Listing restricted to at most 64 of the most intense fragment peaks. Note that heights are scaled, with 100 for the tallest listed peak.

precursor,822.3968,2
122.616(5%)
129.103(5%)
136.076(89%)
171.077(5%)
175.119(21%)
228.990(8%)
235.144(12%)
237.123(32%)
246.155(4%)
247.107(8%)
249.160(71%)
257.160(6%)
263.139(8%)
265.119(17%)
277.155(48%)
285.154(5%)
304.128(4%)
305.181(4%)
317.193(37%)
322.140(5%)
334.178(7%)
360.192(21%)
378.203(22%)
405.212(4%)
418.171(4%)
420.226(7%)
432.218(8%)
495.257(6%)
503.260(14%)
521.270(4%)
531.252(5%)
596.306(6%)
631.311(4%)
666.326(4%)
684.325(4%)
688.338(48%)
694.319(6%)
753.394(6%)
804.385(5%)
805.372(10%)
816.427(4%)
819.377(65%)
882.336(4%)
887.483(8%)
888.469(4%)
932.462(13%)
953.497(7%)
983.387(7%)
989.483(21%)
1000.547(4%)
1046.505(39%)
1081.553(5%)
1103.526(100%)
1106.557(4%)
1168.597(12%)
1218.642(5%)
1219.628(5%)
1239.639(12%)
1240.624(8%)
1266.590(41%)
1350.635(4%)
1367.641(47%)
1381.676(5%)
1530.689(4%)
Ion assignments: 175.119 = y1 +R | 246.155 = y2 +A | 317.193 = y3 +A | 432.218 = y4 +D | 503.260 = y5 +A | 631.311 = y6 +Q | 688.338 = y7 +G | 819.377 = y8 +M | 932.462 = y9 +I | 989.483 = y10 +G | 1046.505 = y11 +G | 1103.526 = y12 +G | 1266.590 = y13 +Y | 1367.641 = y14 +T | 684.325 = y14(2+) | 1530.689 = y15 +Y | 277.155 = b2 +IY | 378.203 = b3 +T | 360.192 = b3-18 | 694.319 = b7-18 | 249.160 = a2 | 237.123 = internal YT-28 | 247.107 = internal YT-18 | 265.119 = internal YT | 285.154 = internal GGGI | 304.128 = internal TYG-18 | 322.140 = internal TYG | 136.076 = imm(Y)
Shortlist:
1. IYTYGGGIMGQADAAR, 0.99
PTMs: none
Monoisotopic mass: 1642.7773 Da
Precursor error: +1.0 ppm
Share of listed intensity explained: 78%

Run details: The sample: organism: Metallosphaera javensis; material: whole cells; treatment: none (host monoculture). Digestion of the proteins employed trypsin. Note that the data were acquired on Orbitrap Exploris 480 with HCD fragmentation.